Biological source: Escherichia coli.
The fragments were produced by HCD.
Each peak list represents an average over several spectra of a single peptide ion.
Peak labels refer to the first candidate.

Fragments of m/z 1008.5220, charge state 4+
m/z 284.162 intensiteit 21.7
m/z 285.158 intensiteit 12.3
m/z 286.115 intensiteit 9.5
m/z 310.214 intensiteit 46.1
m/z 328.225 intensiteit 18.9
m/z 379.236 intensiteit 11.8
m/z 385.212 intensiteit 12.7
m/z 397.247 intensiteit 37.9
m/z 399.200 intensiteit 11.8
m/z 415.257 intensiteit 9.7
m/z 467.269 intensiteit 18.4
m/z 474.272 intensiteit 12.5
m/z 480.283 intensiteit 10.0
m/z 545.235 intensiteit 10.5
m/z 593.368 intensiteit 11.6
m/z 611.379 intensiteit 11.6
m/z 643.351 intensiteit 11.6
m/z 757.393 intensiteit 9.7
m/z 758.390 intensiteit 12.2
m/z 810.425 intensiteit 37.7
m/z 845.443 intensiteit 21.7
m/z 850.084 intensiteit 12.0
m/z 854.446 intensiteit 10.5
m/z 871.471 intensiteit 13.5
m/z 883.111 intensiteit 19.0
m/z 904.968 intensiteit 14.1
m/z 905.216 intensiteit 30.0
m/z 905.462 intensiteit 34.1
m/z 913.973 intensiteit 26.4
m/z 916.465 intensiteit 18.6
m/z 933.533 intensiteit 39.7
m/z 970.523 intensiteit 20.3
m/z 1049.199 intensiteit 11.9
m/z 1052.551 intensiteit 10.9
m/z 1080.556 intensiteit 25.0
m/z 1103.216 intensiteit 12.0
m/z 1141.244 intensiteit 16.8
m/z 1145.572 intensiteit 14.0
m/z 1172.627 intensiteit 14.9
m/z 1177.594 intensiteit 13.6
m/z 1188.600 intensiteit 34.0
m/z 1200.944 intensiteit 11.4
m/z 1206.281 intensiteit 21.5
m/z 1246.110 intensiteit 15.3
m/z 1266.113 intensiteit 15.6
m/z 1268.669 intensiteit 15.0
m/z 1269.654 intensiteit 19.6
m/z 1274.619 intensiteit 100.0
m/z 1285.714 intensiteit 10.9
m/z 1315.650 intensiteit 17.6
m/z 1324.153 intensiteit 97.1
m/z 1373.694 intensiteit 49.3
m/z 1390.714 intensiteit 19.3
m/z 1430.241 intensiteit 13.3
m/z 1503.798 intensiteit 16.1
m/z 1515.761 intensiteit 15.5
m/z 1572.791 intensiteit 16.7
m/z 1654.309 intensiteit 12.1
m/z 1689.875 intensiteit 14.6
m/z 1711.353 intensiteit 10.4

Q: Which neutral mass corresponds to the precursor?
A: The neutral mass is 4030.059 Da, from (m/z − 1.00728) × 4.

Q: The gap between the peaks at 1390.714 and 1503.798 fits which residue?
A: Observed difference: 113.084. Matching residue: leucine or isoleucine (L/I). Residue mass: 113.084.

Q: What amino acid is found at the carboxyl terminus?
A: Lysine, i.e. K.

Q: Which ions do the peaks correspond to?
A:
mz,ion
474.272,y4
933.533,y8
467.269,y8^2
1177.594,y10 +ED
1390.714,y12 +NV
1503.798,y13 +I
1689.875,y14 +W
845.443,y14^2
913.973,y15^2 +H
970.523,y16^2 +L
1080.556,y18^2 +GY
1188.600,y20^2 +SE
1246.110,y21^2 +D
1274.619,y22^2 +G
850.084,y22^3
1324.153,y23^2 +V
883.111,y23^3
1373.694,y24^2 +V
1430.241,y25^2 +L
1515.761,y27^2 +GN
1572.791,y28^2 +N
1654.309,y29^2 +Y
1103.216,y29^3
1206.281,y32^3 +PVL
328.225,b3 +LLT
415.257,b4 +S
611.379,b6 +PV
1172.627,b11
1285.714,b12 +L
904.968,y15-H2O^2
905.462,y15-NH3^2
1266.113,y22-NH3^2
1315.650,y23-NH3^2
310.214,b3-H2O
397.247,b4-H2O
593.368,b6-H2O
284.162,int. SPV
285.158,int. GNL
286.115,int. NGN
385.212,int. TSPV
399.200,int. NGNL

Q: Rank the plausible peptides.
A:
#1 LLTSPVLYNGNLVVGDSEGYLHWINVEDGRFVAQQK (0.99)

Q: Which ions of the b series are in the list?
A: b3, b4, b6, b11 and b12.